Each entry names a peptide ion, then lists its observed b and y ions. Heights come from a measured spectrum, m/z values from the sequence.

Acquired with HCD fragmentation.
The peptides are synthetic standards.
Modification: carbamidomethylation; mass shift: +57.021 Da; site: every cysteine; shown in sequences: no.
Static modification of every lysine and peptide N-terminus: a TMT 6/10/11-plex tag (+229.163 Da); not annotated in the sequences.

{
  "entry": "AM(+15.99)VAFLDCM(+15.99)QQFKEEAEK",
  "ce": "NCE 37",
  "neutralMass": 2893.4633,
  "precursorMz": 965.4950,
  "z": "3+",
  "data": [[301.207, 92, "b1"], [376.276, 100, "y1"], [448.243, 36, "b2"], [505.318, 37, "y2"], [547.311, 26, "b3"], [576.355, 72, "y3"], [596.353, 28, "y6^2+"], [618.348, 33, "b4"], [669.887, 40, "y7^2+"], [705.398, 55, "y4"], [733.916, 25, "y8^2+"], [765.417, 34, "b5"], [797.946, 17, "y9^2+"], [834.441, 60, "y5"], [878.501, 17, "b6"], [951.479, 11, "y11^2+"], [993.528, 35, "b7"], [1008.992, 5, "y12^2+"], [1065.534, 4, "y13^2+"], [1095.544, 4, "b14^2+"], [1139.068, 5, "y14^2+"], [1153.558, 8, "b8"], [1174.587, 7, "y15^2+"], [1191.698, 34, "y6"], [1297.639, 21, "y17^2+"], [1466.826, 11, "y8"]]
}

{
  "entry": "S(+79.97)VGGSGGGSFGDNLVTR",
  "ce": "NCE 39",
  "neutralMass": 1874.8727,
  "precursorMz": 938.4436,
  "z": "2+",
  "data": [[175.119, 42, "y1"], [276.167, 11, "y2"], [375.235, 7, "y3"], [397.169, 19, "b1"], [488.319, 7, "y4"], [553.258, 3, "b3"], [602.362, 100, "y5"], [610.280, 3, "b4"], [717.389, 3, "y6"], [774.410, 9, "y7"], [811.355, 1, "b7"], [868.376, 2, "b8"], [921.479, 5, "y8"], [1008.511, 3, "y9"], [1065.532, 4, "y10"], [1122.554, 5, "y11"], [1179.575, 7, "y12"], [1266.607, 3, "y13"], [1323.629, 3, "y14"], [1380.650, 10, "y15"], [1479.719, 4, "y16"]]
}

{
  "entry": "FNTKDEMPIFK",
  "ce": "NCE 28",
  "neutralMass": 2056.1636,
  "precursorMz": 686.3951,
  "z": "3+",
  "data": [[367.244, 11, "y4^2+"], [376.276, 9, "y1"], [377.239, 7, "b1"], [432.764, 2, "y5^2+"], [475.297, 6, "b4^2+"], [491.282, 2, "b2"], [523.344, 14, "y2"], [532.811, 81, "b5^2+"], [597.332, 48, "b6^2+"], [636.428, 5, "y3"], [662.852, 100, "b7^2+"], [711.379, 7, "b8^2+"], [733.481, 45, "y4"], [767.921, 9, "b9^2+"], [783.952, 3, "y9^2+"], [840.973, 7, "y10^2+"], [864.521, 8, "y5"], [993.564, 12, "y6"], [1108.591, 2, "y7"], [1324.697, 2, "b7"]]
}

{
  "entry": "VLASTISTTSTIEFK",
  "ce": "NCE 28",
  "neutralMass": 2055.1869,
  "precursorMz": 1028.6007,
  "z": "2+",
  "data": [[329.239, 78, "b1"], [376.276, 53, "y1"], [442.323, 85, "b2"], [513.360, 100, "b3"], [523.344, 73, "y2"], [600.392, 40, "b4"], [652.387, 44, "y3"], [701.440, 79, "b5"], [814.524, 60, "b6"], [901.556, 33, "b7"], [953.551, 29, "y6"], [1054.598, 38, "y7"], [1155.646, 41, "y8"], [1242.678, 100, "y9"], [1355.762, 47, "y10"], [1543.842, 33, "y12"], [1614.879, 26, "y13"], [1727.963, 31, "y14"]]
}

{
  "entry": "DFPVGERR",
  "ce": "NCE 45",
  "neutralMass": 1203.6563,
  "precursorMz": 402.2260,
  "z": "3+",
  "data": [[166.114, 5, "y2^2+"], [175.119, 40, "y1"], [259.146, 1, "y4^2+"], [308.680, 1, "y5^2+"], [331.220, 3, "y2"], [345.197, 100, "b1"], [357.206, 7, "y6^2+"], [430.741, 2, "y7^2+"], [492.266, 40, "b2"], [517.284, 3, "y4"], [589.318, 1, "b3"], [616.353, 2, "y5"], [713.405, 1, "y6"]]
}

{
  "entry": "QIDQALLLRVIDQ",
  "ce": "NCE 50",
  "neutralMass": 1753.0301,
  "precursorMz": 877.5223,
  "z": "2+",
  "data": [[147.076, 10, "y1"], [262.103, 11, "y2"], [358.229, 100, "b1"], [471.313, 25, "b2"], [586.340, 79, "b3"], [630.357, 3, "y5"], [714.398, 60, "b4"], [785.435, 61, "b5"], [898.520, 21, "b6"], [1011.604, 3, "b7"], [1040.646, 3, "y9"], [1168.705, 2, "y10"]]
}

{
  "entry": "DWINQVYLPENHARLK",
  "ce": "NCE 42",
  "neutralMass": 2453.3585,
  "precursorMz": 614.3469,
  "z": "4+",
  "data": [[345.197, 37, "b1"], [358.753, 2, "y4^2+"], [376.276, 18, "y1"], [398.570, 4, "y8^3+"], [427.282, 6, "y5^2+"], [484.304, 22, "y6^2+"], [489.360, 11, "y2"], [531.276, 70, "b2"], [548.825, 9, "y7^2+"], [597.351, 100, "y8^2+"], [644.361, 41, "b3"], [653.893, 21, "y9^2+"], [716.498, 3, "y4"], [735.425, 30, "y10^2+"], [758.403, 28, "b4"], [784.959, 4, "y11^2+"], [853.557, 2, "y5"], [886.462, 22, "b5"], [967.600, 1, "y6"], [985.530, 4, "b6"], [1096.642, 2, "y7"], [1193.695, 7, "y8"]]
}

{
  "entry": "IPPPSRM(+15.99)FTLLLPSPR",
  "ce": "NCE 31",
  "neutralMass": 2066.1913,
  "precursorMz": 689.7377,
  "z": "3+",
  "data": [[175.119, 4, "y1"], [343.254, 84, "b1"], [439.276, 8, "b6^2+"], [456.257, 8, "y4"], [682.425, 4, "y6"], [749.936, 4, "b11^2+"], [795.509, 4, "y7"], [806.478, 8, "b12^2+"], [814.453, 4, "y14^2+"], [862.979, 100, "y15^2+"], [898.521, 4, "b14^2+"]]
}